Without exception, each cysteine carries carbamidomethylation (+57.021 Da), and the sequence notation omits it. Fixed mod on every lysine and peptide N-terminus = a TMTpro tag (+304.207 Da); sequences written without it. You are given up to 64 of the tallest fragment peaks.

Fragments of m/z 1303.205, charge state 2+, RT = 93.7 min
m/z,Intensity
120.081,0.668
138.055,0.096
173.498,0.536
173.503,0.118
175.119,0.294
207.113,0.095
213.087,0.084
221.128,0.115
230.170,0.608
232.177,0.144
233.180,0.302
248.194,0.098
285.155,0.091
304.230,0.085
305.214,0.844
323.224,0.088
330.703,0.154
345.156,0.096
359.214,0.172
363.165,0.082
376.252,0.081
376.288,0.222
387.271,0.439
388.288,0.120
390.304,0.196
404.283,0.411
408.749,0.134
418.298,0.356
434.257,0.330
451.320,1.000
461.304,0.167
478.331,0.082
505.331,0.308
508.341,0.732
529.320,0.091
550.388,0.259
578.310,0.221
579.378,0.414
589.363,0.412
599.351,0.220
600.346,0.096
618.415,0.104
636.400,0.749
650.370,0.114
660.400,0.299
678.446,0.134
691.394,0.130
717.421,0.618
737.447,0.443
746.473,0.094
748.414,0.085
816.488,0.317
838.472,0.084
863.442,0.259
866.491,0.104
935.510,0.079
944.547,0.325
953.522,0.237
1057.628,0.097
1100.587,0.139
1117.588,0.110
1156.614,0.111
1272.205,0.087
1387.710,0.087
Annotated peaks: 451.320 [y1], 550.388 [y2], 678.446 [y3], 434.257 [b1], 578.310 [b3], 691.394 [b4], 748.414 [b5], 863.442 [b6], 120.081 [imm. F], 305.214 [cleaved tag]
Candidates:
1) EGSIGDM(+15.99)AVLGITESFQVK, very likely
Chemical formula: C102[13C]14H191N23[15N]4O37S | Calculated mass: 2604.3966 Da | Matched intensity: 25% | Bond coverage: 8 of 18 | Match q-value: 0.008 | Protein match: T-complex protein 1 subunit beta (Cct2, Q5XIM9) | Residues: 482-500 | Order taken from the database: G2-S3, M7-F16
Another precursor seems to contribute: LSLQNCSLTEAGCGVLPDVLR (2+), giving 175.119 [y1], 387.271 [y3], 505.331 [b2], 599.351 [y5], 618.415 [b3], 746.473 [b4], 1156.614 [y11]

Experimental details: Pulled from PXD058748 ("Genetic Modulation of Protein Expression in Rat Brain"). The sample was prepared from Rattus norvegicus. Sample details: material: whole brain. Digest: trypsin. Mass spectrometer Orbitrap Fusion, fragmentation HCD.